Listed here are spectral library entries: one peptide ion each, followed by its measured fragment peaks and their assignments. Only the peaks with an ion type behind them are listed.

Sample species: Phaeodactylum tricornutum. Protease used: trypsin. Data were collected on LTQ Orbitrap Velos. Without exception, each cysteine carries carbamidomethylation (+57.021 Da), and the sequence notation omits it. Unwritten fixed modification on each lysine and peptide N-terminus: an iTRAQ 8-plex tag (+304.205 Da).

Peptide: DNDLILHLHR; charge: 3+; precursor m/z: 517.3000
110.0710 (34.69) "imm H"
175.1190 (28.54) "y1"
251.1510 (10.09) "int. LH"
281.6640 (27.08) "y4^2"
305.2100 (15.21) "cleaved tag"
312.1770 (16.82) "y2"
338.2060 (15.26) "y5^2"
420.2370 (16.89) "b1"
425.2630 (30.22) "y3"
562.3200 (53.96) "y4"
649.3060 (100.00) "b3"
675.4050 (69.04) "y5"
762.3890 (53.08) "b4"
788.4880 (22.51) "y6"
875.4720 (24.87) "b5"
988.5580 (12.02) "b6"
Estimated confidence: very strong, 99%